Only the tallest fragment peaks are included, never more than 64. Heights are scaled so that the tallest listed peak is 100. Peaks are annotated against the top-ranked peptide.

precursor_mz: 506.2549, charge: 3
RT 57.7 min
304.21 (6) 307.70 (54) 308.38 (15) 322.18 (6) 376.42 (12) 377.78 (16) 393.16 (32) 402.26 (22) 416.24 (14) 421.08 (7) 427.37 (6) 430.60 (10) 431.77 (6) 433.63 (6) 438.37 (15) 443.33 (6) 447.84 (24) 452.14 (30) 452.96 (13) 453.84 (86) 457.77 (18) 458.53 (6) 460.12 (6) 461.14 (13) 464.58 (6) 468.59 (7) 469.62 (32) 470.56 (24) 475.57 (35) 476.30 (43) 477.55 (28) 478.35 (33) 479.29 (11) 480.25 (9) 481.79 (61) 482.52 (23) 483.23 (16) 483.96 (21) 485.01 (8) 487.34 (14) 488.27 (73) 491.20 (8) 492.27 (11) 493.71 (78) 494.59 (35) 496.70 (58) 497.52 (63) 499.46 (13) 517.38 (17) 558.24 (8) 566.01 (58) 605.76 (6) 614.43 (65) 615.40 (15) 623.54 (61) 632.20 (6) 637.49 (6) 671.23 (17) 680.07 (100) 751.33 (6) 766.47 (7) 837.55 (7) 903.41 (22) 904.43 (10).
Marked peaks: 402.26 is y3 | 517.38 is y4 | 614.43 is y5 | 307.70 is y5++ | 751.33 is y6 | 376.42 is y6++ | 497.52 is y8++ | 566.01 is y9++ | 377.78 is y9+++ | 623.54 is y10++ | 680.07 is y11++ | 453.84 is y11+++ | 477.55 is y12+++ | 637.49 is b6 | 766.47 is b7 | 903.41 is b8 | 452.14 is b8++ | 558.24 is b10++ | 443.33 is b8-H2O++ | 605.76 is b11-H2O++ | 615.40 is y5 isotope | 904.43 is b8 isotope
Assignment: SALDHLEHPDLNR [firm, 99%]
Chemical formula: C64H101N21O22
Mass error: -0.1 ppm
Share of listed intensity explained: 45%
Backbone bonds with an ion: 10 of 12
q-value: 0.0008
Species: Saccharomyces cerevisiae
Residues whose order the peaks leave open: L11-R13

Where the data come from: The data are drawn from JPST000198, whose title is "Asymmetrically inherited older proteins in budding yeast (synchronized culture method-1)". Organism of origin: Saccharomyces cerevisiae. Sample details: material: daughter cells; treatment: alpha-factor synchronization; time: one cell cycle after G1 release; fraction: fraction 8. The proteins underwent trypsin digestion. The peptides were measured on LTQ Orbitrap. The fragment scans are low resolution (about ±0.5 m/z).